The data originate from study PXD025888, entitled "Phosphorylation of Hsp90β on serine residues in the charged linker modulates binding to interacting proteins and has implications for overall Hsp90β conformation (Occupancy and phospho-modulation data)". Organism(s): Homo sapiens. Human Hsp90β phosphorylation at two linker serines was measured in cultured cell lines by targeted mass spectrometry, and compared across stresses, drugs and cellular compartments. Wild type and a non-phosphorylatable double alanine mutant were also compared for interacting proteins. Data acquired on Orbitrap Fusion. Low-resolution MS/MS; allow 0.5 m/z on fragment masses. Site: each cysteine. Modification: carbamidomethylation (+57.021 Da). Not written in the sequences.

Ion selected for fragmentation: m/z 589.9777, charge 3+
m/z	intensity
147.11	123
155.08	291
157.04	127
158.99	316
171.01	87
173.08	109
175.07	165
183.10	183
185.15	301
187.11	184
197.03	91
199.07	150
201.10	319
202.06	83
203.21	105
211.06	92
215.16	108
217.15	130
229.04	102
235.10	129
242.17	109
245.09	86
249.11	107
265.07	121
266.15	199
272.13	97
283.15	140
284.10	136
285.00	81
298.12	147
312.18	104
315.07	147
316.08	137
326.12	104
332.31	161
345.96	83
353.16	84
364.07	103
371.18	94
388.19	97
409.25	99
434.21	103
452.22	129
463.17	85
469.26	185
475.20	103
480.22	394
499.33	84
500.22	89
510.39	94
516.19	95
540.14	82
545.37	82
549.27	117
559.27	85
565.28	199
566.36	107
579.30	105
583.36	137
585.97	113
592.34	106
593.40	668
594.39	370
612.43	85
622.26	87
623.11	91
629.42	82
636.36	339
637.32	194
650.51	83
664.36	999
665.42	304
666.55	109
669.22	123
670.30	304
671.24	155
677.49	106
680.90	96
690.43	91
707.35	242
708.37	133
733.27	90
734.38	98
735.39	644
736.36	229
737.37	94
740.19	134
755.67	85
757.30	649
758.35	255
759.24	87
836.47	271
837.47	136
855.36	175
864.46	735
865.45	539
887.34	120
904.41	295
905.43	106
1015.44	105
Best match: R[Label:13C(6)15N(4)]LEALAAEFSSNWQK[Label:13C(6)15N(2)]
Probability: 99%
Molecular formula: C66[13C]12H120N16[15N]6O24
Calculated mass: 1766.9071 Da
Bond coverage: 11 of 14
Taxon: Homo sapiens
Stretches of unproven order: R1-E3, L5-A6
Labelled peaks:
155.08 → y1
158.99 → imm W
266.15 → y2-NH3
283.15 → y2
409.25 → b3
452.22 → y3-NH3 or a4
463.17 → b4-NH3
469.26 → y3
480.22 → b4
583.36 → y4
593.40 → b11 2+ or b5
650.51 → b12 2+
664.36 → b6
665.42 → b6 M+1
670.30 → y5
671.24 → y5 M+1
735.39 → b7
736.36 → b7 M+1
757.30 → y6
758.35 → y6 M+1
864.46 → b8
904.41 → y7
905.43 → y7 M+1